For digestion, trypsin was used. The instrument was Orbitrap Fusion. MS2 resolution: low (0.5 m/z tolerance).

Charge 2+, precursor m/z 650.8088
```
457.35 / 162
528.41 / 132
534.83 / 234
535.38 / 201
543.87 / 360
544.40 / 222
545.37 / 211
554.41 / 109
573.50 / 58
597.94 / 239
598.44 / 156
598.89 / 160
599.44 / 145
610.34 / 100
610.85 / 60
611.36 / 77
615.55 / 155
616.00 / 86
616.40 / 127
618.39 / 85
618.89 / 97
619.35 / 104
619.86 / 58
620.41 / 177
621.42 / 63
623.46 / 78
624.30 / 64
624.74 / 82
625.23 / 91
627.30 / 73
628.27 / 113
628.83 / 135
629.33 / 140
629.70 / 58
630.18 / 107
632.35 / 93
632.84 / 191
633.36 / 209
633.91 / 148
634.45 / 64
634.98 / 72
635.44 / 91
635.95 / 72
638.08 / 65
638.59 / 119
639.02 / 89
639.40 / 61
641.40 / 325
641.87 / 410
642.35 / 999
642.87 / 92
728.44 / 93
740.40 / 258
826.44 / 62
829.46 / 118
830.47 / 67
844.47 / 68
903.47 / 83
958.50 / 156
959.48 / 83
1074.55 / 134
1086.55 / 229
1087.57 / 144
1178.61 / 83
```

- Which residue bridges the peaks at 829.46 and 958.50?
  With a residue mass of 129.04, glutamate (E) matches the gap of 129.04.

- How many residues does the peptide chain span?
  11 amino acid residues.

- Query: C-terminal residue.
  K, that is, lysine.

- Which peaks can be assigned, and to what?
  457.35 (y(3)) | 528.41 (y(4)) | 543.87 (y(9)++) | 573.50 (b(5)) | 641.87 (precursor-H2O++) | 728.44 (y(6)) | 826.44 (b(8)-H2O) | 829.46 (y(7)) | 830.47 (y(7) isotope) | 844.47 (b(8)) | 958.50 (y(8)) | 959.48 (y(8) isotope) | 1086.55 (y(9)) | 1087.57 (y(9) isotope)

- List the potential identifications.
  1) TIQETEAAYM[Oxidation]K, very strong, 99%

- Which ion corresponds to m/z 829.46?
  m/z: 829.46 | Ion: y(7) | Description: the last 7 residues (TEAAYMK), charge 1+

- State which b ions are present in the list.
  b5 and b8.

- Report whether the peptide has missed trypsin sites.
  There are none.

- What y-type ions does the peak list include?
  y3, y4, y6, y7, y8 and y9.